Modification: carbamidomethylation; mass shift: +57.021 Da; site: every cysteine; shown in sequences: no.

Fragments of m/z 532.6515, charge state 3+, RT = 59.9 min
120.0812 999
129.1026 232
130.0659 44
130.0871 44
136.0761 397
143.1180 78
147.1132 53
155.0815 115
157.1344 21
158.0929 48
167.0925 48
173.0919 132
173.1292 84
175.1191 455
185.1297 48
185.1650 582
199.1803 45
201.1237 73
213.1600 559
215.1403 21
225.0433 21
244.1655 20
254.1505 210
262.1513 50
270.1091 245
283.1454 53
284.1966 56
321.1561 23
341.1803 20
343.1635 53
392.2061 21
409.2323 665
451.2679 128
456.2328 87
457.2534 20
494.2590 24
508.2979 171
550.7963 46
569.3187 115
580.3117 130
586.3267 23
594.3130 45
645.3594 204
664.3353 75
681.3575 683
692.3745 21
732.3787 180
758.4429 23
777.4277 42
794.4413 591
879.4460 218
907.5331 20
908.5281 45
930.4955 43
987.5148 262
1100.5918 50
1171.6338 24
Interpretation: KKAPAEEEVAVVVVK
Reliability: good
Alternatives: none found
Modified residues: none; Elemental formula: C72H126N18O22; Mass error: +2.0 ppm; Share of listed intensity explained: 5%; Bonds covered: 4 of 14; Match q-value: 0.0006; From protein: Isoform 2 of RGG repeats nuclear RNA binding protein C (RGGC, Q9LVT8-2); Location: 244-258; Residues the ladder does not order: A3-P4, A5-V12
Peak annotations: 147.1132 y_1, 173.1292 y_3++, 586.3267 y_11++, 129.1026 b_2++, 130.0871 y_1-NH3

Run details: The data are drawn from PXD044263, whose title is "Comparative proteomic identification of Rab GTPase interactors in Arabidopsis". The sample was obtained from Arabidopsis thaliana. Proteins were digested with trypsin. Instrument of acquisition: Q Exactive.